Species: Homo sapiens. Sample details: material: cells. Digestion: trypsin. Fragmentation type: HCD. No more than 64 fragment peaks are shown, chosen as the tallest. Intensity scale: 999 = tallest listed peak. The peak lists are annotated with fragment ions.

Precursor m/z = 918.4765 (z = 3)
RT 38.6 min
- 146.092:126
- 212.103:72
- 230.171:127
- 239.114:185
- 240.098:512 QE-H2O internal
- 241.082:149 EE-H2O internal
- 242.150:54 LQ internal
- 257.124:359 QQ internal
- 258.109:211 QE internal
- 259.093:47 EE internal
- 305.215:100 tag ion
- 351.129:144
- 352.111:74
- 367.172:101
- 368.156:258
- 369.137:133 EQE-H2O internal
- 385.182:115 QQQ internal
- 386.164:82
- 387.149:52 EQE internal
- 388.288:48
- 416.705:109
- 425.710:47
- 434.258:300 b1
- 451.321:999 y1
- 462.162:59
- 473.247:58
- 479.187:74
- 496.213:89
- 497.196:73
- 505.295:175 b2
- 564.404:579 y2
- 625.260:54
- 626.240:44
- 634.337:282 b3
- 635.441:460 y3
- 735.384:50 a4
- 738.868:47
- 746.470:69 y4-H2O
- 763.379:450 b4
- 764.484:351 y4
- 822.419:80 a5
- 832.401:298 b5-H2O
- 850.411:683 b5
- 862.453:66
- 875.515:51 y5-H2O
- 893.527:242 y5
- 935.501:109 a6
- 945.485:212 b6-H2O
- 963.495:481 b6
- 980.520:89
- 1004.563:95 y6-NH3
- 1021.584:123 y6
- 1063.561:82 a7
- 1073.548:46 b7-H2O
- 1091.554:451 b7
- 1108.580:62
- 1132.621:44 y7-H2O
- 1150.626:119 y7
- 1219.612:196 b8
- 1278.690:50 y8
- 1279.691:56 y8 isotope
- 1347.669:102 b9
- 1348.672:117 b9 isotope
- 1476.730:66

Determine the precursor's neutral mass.
Computed: 2752.408 Da. Method: (m/z − 1.00728) × 3.

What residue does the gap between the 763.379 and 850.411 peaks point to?
Gap: 87.032 | Match: serine (S) | Residue mass: 87.032

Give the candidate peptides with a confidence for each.
[+304.2071]-EAEESLQQQQQEQEEALK[+304.2071]
Estimated confidence: 99%
Competing matches: n/a

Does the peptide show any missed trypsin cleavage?
No missed cleavages.

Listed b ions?
b1, b2, b3, b4, b5, b6, b7, b8 and b9.

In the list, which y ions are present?
y1, y2, y3, y4, y5, y6, y7 and y8.